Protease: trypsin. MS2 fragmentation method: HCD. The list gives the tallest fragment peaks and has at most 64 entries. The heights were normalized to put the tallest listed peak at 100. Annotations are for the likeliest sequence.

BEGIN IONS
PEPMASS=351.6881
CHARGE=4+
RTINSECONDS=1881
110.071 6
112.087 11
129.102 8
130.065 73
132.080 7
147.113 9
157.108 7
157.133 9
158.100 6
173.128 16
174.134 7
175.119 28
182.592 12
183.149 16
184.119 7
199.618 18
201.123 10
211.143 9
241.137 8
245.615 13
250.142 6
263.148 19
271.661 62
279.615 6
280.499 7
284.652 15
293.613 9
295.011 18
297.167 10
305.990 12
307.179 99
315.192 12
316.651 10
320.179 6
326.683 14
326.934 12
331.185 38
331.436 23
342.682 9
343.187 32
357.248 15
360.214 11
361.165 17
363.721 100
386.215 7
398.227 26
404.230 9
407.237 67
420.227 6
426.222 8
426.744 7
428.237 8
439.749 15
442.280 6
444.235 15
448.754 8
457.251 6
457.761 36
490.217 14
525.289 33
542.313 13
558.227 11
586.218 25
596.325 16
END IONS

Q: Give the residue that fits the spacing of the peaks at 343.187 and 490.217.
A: Observed 147.030, residue mass 147.035, matched to methionine (M) with oxidation.

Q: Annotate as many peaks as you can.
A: 175.119 is y1 +R, 542.313 is y4 +PNR, 271.661 is y4^2, 307.179 is y5^2 +A, 363.721 is y6^2 +L, 407.237 is y7^2 +S, 457.761 is y8^2 +T, 343.187 is b2 +RW, 490.217 is b3 +M(ox), 245.615 is b3^2, 157.108 is y1-H2O, 428.237 is y3-NH3, 525.289 is y4-NH3, 263.148 is y4-NH3^2, 596.325 is y5-NH3, 448.754 is y8-H2O^2, 426.222 is b3-CH4SO, 315.192 is a2, 173.128 is internal SL-CO, 201.123 is internal SL, 112.087 is imm. R-NH3

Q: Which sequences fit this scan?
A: RWM(ox)TSLAPNRR [0.99]

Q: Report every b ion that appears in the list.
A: b2 and b3.